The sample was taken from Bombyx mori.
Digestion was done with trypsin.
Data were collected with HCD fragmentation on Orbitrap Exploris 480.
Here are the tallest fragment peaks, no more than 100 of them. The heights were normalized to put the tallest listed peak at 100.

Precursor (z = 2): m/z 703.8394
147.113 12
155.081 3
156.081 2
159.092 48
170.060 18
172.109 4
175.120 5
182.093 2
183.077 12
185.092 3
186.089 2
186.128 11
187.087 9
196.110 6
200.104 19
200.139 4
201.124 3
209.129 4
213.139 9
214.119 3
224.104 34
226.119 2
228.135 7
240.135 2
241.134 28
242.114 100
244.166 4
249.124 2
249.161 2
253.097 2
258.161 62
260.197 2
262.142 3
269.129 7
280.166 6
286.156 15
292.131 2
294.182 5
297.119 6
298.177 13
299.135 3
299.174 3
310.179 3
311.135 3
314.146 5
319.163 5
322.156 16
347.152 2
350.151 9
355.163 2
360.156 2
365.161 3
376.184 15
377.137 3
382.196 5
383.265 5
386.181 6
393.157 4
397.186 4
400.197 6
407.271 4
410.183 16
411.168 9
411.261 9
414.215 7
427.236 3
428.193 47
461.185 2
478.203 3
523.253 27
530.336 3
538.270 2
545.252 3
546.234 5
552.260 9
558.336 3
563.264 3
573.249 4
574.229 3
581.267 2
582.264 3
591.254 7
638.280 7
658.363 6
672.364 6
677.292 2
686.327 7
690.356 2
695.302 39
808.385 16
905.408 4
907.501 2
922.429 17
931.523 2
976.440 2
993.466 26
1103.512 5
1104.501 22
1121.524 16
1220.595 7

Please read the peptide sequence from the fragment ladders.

Since the precursor at m/z 703.8394 has charge 2+, its neutral mass is 1405.664 Da.

y series, read from the C-terminus, starting from water plus a proton (19.018):
y1 147.113: +128.095 = K
y2 262.142: +115.029 = D
y3 319.163: +57.021 = G
y4 376.184: +57.021 = G
y5 523.253: +147.069 = F
y6 638.280: +115.027 = D
y7 695.302: +57.022 = G
y8 808.385: +113.083 = L/I
y9 922.429: +114.044 = N
y10 993.466: +71.037 = A
y11 1121.524: +128.058 = Q
y12 1220.595: +99.071 = V
From the final y ion to the whole peptide (MH+): 186.08 = W

b series, N-terminal end first, starting from the mass of a proton (1.007):
b2 286.156: +285.149 = a gap consistent with E + R, or V + W
b3 414.215: +128.059 = Q

Record: peptide WVQANIGDFGGDK, matched; mass 1405.663 Da, calculated. The steps do not tell L from I, so the letters chosen there are not shown by the ladders.

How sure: high
Interpreted peaks:
y1+	147.113
y2+	262.142
y3+	319.163
y4+	376.184
y5+	523.253
y6+	638.280
y7+	695.302
y8+	808.385
y9+	922.429
y10+	993.466
y11+	1121.524
y12+	1220.595
b2+	286.156
b3+	414.215
y7-H2O+	677.292
y9-NH3+	905.408
y10-NH3+	976.440
y11-H2O+	1103.512
y11-NH3+	1104.501
y11-H2O++	552.260
b3-NH3+	397.186
b5-NH3+	582.264
a2+	258.161
internal-VQA	299.174
internal-QAN	314.146
immonium W	159.092